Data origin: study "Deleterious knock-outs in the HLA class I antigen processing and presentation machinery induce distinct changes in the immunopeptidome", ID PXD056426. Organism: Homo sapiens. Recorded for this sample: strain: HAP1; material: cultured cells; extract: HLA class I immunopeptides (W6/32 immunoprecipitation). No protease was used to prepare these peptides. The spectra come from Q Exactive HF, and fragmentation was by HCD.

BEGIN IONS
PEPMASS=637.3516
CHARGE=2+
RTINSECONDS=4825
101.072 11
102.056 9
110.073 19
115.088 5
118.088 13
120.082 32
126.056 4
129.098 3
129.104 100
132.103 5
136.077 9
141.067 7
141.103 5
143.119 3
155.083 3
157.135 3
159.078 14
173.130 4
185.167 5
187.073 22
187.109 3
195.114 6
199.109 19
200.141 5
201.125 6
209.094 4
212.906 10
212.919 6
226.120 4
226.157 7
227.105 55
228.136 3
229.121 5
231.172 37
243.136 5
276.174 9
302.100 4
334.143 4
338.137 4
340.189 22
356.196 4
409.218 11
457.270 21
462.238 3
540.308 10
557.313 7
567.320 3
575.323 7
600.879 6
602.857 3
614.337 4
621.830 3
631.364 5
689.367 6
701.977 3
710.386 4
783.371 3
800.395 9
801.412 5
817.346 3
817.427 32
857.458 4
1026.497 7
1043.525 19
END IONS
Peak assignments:
m/z 118.088: y1
m/z 231.172: y2
m/z 457.270: y4
m/z 187.073: b2
m/z 334.143: b3
m/z 462.238: b4
m/z 575.323: b5
m/z 689.367: b6
m/z 817.427: b7
m/z 409.218: b7++
m/z 1043.525: b9
m/z 567.320: y5-H2O
m/z 557.313: b5-H2O
m/z 800.395: b7-NH3
m/z 1026.497: b9-NH3
m/z 159.078: a2
m/z 340.189: int PEL
m/z 356.196: int LNQ
m/z 101.072: imm. Q
m/z 102.056: imm. E
m/z 120.082: imm. F
Top candidate: GEFKLNQPELV
Estimated confidence: near certain
Modified residues: none
Molecular formula: C58H92N14O18
Monoisotopic mass: 1272.6714 Da
Error: +13.5 ppm
Matched intensity: 43%
Bond coverage: 8 of 10
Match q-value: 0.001
Protein's organism: Homo sapiens
Observed mass: 1272.689 Da
Order not shown by the fragments: G1-E2, P8-E9